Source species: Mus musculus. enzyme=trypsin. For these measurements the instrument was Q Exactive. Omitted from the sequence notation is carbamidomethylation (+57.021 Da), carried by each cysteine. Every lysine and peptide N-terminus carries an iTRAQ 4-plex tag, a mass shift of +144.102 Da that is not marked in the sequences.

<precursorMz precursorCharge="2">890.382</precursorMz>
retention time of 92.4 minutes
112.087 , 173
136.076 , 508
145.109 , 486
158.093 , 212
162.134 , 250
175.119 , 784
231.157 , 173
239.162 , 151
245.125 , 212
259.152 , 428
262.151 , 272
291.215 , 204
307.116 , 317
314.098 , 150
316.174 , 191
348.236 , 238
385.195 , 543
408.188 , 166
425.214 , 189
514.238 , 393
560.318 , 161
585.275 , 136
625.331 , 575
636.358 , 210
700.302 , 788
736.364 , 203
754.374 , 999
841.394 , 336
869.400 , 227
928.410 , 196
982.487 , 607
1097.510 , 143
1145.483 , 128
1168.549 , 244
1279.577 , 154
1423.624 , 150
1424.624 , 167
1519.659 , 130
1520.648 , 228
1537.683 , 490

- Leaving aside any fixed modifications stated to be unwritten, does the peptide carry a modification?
  The answer is yes: phosphorylation on S3.

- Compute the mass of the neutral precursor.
  1778.749 Da, the result of (m/z minus 1.00728) times 2.

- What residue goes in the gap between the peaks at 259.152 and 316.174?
  The gap amounts to 57.022; the matching residue is glycine (G) at residue mass 57.021.

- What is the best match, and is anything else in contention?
  NGS(ph)EADIDESLYSR (prob. 0.99)

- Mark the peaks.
  112.09 → imm R-NH3
136.08 → imm Y
145.11 → intact tag
158.09 → y1-NH3
175.12 → y1
231.16 → a1
245.13 → y2-NH3
259.15 → b1
262.15 → y2
316.17 → b2
385.20 → b3-H3PO4
408.19 → y3-NH3
425.21 → y3
514.24 → b4-H3PO4
585.28 → b5-H3PO4
625.33 → y5
700.30 → b6-H3PO4
736.36 → y6-H2O
754.37 → y6
841.39 → precursor-H3PO4 2+
869.40 → y7
928.41 → b8-H3PO4
982.49 → y8
1097.51 → y9
1168.55 → y10
1279.58 → y11-H2O
1423.62 → y13-H3PO4
1424.62 → y13-H3PO4 iso1

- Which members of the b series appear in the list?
  b1 and b2.